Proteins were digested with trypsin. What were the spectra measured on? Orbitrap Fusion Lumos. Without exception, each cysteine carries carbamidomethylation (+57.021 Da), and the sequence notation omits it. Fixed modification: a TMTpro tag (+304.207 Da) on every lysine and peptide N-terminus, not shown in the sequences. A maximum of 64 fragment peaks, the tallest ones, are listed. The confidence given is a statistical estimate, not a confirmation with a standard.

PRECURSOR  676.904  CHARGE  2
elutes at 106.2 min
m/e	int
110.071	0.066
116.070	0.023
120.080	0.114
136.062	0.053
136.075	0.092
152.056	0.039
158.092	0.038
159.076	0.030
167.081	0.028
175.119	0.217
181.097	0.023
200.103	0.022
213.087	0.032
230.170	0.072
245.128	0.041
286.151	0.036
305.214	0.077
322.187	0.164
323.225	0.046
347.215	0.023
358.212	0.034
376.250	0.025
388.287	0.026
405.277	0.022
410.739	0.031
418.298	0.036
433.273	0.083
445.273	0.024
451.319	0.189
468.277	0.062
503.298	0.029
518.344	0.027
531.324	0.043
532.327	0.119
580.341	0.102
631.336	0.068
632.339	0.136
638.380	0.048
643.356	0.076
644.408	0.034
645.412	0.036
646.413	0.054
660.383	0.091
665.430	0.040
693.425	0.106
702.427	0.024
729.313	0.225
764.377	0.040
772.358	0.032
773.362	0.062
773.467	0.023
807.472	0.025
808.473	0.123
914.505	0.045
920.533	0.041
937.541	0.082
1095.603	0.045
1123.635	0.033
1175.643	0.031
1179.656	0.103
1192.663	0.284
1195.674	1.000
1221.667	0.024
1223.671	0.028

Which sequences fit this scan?
QFLPFLQR (firm, 99%)

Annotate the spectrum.
120.080	imm. F
158.092	y1-NH3
175.119	y1
286.151	y2-NH3
305.214	tag ion
358.212	internal-FLP
405.277	a1
433.273	b1
580.341	b2
643.356	y5-NH3
660.383	y5
665.430	a3
693.425	b3
773.467	y6
920.533	y7
937.541	b5

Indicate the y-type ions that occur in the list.
y1, y5, y6 and y7.